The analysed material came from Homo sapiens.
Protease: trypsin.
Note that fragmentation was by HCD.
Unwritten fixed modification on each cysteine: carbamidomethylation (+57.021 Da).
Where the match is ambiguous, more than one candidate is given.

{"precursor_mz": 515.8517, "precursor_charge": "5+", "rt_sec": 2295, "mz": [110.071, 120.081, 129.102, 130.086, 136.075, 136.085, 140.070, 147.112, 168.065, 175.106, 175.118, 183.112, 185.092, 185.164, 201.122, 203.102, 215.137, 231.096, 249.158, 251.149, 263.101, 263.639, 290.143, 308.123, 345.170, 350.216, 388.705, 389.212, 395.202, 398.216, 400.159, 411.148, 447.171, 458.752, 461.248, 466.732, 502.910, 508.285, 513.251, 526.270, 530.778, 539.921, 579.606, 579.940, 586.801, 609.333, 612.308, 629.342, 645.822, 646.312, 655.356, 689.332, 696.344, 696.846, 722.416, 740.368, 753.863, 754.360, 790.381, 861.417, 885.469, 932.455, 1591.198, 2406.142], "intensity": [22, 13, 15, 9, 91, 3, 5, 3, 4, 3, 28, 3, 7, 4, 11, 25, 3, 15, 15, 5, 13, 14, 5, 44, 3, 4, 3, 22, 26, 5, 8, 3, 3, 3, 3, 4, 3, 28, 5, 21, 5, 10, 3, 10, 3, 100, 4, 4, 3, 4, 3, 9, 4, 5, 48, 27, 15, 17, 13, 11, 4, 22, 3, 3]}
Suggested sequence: VLHFDQVTEN[Deamidated]TTEKAATYHVDR (high)
PTMs: deamidation on N10; Molecular formula: C112H171N31O39; Monoisotopic mass: 2574.2350 Da; Mass error: -5.0 ppm; Explained intensity: 56%; Backbone bonds with an ion: 16 of 21; Protein match: Serpin B4 (SERPINB4, P48594); Taxon: Homo sapiens; Observed mass: 2574.222 Da; Order not fixed by the main ion series: V1-H3, F4-D5, T8-E9, T12-E13
Peak labels: 175.118: y1+, 290.143: y2+, 389.212: y3+, 526.270: y4+, 263.639: y4++, 689.332: y5+, 345.170: y5++, 790.381: y6+, 861.417: y7+, 932.455: y8+, 466.732: y8++, 530.778: y9++, 645.822: y11++, 696.344: y12++, 753.863: y13++, 502.910: y13+++, 579.606: y15+++, 350.216: b3+, 612.308: b5+, 740.368: b6+, 185.164: a2+, 175.106: internal TT-CO, 183.112: internal VT-H2O, 185.092: internal TT-H2O, 201.122: internal VT, 203.102: internal TT, 231.096: internal TE, 251.149: internal LH, 263.101: internal FD, 398.216: internal LHF, 400.159: internal HFD, 447.171: internal TEN[Deamidated]T, 110.071: imm(H), 120.081: imm(F), 136.075: imm(Y), 696.846: y12++ isotope, 754.360: y13++ isotope